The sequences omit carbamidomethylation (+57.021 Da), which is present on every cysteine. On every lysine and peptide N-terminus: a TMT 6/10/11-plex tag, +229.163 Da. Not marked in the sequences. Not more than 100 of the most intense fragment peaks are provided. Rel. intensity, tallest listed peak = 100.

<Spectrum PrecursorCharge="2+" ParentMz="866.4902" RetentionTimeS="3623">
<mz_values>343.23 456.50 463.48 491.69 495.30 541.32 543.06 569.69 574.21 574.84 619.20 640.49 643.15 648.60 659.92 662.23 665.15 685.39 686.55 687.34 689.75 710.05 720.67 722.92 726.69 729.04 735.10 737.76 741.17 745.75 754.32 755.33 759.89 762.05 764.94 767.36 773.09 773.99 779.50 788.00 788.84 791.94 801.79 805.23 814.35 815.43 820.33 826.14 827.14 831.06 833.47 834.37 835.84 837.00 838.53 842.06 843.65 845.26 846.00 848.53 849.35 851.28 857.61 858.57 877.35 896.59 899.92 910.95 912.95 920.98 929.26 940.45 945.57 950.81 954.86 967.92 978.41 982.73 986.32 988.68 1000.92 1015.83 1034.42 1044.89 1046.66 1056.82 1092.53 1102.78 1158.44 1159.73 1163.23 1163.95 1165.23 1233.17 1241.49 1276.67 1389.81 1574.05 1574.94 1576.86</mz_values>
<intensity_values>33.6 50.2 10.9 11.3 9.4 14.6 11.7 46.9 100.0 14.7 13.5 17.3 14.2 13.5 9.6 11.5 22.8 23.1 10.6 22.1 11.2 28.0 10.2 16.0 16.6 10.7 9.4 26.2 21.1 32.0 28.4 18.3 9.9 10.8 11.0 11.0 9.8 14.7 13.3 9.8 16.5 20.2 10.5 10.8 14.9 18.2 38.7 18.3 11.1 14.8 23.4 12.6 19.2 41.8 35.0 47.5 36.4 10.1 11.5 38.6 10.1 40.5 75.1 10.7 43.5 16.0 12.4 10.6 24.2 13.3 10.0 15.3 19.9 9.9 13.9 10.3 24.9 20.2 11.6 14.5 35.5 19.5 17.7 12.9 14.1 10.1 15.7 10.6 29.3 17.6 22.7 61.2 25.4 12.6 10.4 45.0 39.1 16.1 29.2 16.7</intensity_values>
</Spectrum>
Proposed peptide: ILIANTGMDT[Dehydrated]DK
ID confidence: 0.75
Also possible: ILIANTGMDTD[Dehydrated]K (0.10)
Peak annotations under the best match:
574.21 y3
820.33 y5
877.35 y6
978.41 y7
1092.53 y8
1276.67 y10
1389.81 y11
343.23 b1
456.50 b2
640.49 b4
754.32 b5
1158.44 b9
1241.49 b10
838.53 b6-NH3
541.32 a3
857.61 p-H2O 2+

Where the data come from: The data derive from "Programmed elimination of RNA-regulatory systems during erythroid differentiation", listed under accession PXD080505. The study's record names Homo sapiens and Mus musculus. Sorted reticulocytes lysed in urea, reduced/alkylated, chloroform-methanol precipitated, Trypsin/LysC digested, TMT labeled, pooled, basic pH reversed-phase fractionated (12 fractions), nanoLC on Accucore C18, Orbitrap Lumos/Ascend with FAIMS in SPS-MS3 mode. Sample conditions: material: sorted blood reticulocytes; method: TMT multiplexed, SPS-MS3 with FAIMS; fraction: BPRP fraction 01. Digestion enzyme: trypsin. The method of fragmentation was CID. Fragment masses are of low resolution, good to about 0.5 m/z.